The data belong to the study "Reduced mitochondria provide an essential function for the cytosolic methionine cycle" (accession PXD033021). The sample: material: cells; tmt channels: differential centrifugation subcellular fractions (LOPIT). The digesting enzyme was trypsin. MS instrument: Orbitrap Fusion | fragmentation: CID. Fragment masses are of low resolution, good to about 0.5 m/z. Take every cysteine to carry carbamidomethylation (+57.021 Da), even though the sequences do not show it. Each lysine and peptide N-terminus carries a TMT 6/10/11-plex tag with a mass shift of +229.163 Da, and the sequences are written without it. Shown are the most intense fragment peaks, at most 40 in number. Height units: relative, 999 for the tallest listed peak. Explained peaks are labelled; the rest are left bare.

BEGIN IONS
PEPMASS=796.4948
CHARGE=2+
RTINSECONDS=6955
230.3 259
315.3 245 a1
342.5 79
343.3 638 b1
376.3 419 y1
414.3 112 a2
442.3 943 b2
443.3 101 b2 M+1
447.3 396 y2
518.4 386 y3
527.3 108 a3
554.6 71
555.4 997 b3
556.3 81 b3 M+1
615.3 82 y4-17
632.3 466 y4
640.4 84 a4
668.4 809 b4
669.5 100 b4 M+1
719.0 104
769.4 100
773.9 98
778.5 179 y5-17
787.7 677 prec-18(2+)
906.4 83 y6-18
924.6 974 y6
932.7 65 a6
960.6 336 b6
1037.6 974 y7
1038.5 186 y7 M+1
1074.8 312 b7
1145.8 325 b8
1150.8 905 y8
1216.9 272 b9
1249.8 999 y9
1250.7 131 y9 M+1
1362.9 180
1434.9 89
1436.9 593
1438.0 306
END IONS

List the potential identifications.
IVILEYNAAK
Confidence: near certain
Alternatives: none

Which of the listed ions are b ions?
b1, b2, b3, b4, b6, b7, b8 and b9.

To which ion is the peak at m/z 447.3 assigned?
m/z 447.3 is labelled y2, which refers to the last 2 residues (AK), charge 1+.

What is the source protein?
Pre-mRNA-splicing factor RSE1 (PAPYR_6125, A0ABQ8UH97), residues 89 to 98.

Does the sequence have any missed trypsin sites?
The peptide contains none.